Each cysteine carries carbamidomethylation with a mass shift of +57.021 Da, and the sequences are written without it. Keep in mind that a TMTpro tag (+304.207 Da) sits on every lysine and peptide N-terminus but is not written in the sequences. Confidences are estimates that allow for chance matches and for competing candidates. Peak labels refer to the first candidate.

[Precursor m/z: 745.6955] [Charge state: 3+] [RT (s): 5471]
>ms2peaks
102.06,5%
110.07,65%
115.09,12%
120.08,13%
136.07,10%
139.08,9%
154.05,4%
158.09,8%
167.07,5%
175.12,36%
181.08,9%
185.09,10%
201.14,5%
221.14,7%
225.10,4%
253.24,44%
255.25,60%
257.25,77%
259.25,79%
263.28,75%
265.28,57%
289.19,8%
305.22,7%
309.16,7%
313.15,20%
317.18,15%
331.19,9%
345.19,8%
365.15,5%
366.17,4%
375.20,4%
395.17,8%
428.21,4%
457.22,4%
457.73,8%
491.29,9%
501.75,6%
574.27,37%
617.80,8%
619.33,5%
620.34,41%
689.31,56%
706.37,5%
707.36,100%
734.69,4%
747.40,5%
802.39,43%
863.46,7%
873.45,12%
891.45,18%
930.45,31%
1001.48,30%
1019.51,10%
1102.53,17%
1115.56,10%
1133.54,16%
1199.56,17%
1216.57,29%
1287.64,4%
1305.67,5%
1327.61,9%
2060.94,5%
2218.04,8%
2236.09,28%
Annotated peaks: 175.12 y1 | 574.27 y4 | 689.31 y5 | 802.39 y6 | 930.45 y7 | 1001.48 y8 | 1102.53 y9 | 1216.57 y10 | 491.29 b1 | 620.34 b2 | 707.36 b3 | 891.45 b5 | 1019.51 b6 | 1133.54 b7 | 2060.94 b15 | 1199.56 y10-NH3 | 1327.61 y11-NH3 | 873.45 b5-H2O | 1115.56 b7-H2O | 1287.64 b9-H2O | 863.46 a5 | 185.09 int SP | 313.15 int PSQ | 428.21 int AQLD | 110.07 immonium H | 120.08 immonium F | 305.22 intact tag
Candidate: WESPSQNTAQLDHFDR
ID confidence: 99%
Modified residues: only the fixed ones
Calculated mass: 2234.0677 Da
Precursor mass error: -1.4 ppm
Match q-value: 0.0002
Precursor neutral mass: 2234.065 Da
Residues whose order the peaks leave open: P4-S5, H13-D15

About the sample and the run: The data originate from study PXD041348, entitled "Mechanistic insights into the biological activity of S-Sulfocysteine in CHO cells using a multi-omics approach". The sample was sourced from Cricetulus griseus. Sample conditions: run type: fraction series; strain: CHO-K1 GS; material: cells; extract: tryptic peptides, high pH reversed-phase fraction; fraction: fraction 2. Proteins were cut into peptides with trypsin. Acquired on timsTOF Pro.